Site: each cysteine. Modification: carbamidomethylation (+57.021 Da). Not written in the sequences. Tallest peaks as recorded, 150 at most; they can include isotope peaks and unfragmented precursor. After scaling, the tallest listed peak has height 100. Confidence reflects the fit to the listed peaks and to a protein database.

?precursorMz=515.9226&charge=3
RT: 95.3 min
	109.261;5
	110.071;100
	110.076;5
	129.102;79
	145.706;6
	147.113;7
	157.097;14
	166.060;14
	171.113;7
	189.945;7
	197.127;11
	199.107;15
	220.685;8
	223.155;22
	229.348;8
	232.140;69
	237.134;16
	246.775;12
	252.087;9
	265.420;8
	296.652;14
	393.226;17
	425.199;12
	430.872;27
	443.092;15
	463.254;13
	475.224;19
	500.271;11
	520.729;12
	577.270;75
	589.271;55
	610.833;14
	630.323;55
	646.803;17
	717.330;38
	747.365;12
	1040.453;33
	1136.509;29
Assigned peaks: [(110.071, "imm H"), (129.102, "a_2"), (157.097, "b_2"), (171.113, "internal-IG"), (232.140, "y_2"), (237.134, "internal-VH"), (393.226, "b_4"), (430.872, "y_11^3"), (475.224, "y_4"), (520.729, "y_9^2"), (577.270, "y_10^2"), (589.271, "y_5"), (717.330, "y_6"), (1040.453, "y_9"), (1136.509, "y_10-NH3")]
Hits:
* GVVHIGEHQNQN[Deamidated]GR | 98%
Monoisotopic mass: 1544.7444 Da; Error: +1.0 ppm; Intensity explained: 66%; Backbone bonds with an ion: 8 of 13; Protein match: tRNA uridine 5-carboxymethylaminomethyl modification enzyme MnmG (mnmG, P56138)

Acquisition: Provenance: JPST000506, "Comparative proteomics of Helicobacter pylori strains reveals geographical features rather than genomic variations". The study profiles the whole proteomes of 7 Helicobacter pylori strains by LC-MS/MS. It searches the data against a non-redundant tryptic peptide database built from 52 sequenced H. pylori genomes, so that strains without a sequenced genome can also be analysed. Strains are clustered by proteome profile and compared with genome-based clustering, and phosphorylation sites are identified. Experimental condition: organism: Helicobacter pylori. Protease used: trypsin.